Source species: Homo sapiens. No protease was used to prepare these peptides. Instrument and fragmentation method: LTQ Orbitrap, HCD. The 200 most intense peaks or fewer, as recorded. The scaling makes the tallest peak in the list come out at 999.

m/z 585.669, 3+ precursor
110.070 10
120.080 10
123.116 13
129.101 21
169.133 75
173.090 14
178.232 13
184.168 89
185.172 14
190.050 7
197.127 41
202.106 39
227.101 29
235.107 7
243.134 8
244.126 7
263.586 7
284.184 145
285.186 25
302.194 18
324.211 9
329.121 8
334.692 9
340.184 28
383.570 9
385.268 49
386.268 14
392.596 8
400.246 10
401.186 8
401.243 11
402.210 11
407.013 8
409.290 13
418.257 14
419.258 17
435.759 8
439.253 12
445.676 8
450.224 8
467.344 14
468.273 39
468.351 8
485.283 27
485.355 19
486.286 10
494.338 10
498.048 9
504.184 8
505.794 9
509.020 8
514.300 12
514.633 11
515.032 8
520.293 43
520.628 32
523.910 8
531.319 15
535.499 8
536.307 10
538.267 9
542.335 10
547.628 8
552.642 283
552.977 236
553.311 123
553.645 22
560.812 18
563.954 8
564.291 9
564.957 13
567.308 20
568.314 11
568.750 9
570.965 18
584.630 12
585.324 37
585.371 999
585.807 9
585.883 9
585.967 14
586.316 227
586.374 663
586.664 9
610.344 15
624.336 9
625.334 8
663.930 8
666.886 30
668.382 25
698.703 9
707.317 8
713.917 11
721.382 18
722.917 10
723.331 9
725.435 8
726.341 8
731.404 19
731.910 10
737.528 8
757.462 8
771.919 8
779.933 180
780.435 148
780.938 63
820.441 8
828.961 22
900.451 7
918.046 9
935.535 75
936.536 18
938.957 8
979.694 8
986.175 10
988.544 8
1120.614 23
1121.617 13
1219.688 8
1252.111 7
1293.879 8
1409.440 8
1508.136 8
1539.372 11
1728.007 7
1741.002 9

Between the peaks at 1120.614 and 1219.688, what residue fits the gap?
It works out to 99.074, which fits valine (V) (residue mass 99.068).

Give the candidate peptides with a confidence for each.
VPPELVGQPAVHLKRD (prob. 0.99)

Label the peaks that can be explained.
imm(H): 110.070
a2: 169.133
b2: 197.127
y5^2+: 334.692
internal-PEL: 340.184
internal-PELV: 439.253
y8^2+: 468.273
y4-NH3: 514.300
y14^3+: 520.293
y14^3+ M+1: 520.628
y4: 531.319
b5: 536.307
y15^3+: 552.642
y15^3+ M+1: 552.977
y15^3+ M+2: 553.311
y15^3+ M+3: 553.645
y10^2+: 560.812
y11^2+: 610.344
internal-PELVGQ: 624.336
y12^2+: 666.886
y5: 668.382
y13^2+: 731.404
y13^2+ M+1: 731.910
y14^2+: 779.933
y14^2+ M+1: 780.435
y14^2+ M+2: 780.938
b8: 820.441
y8: 935.535
y8 M+1: 936.536
b10: 988.544
y10: 1120.614
y10 M+1: 1121.617
y11: 1219.688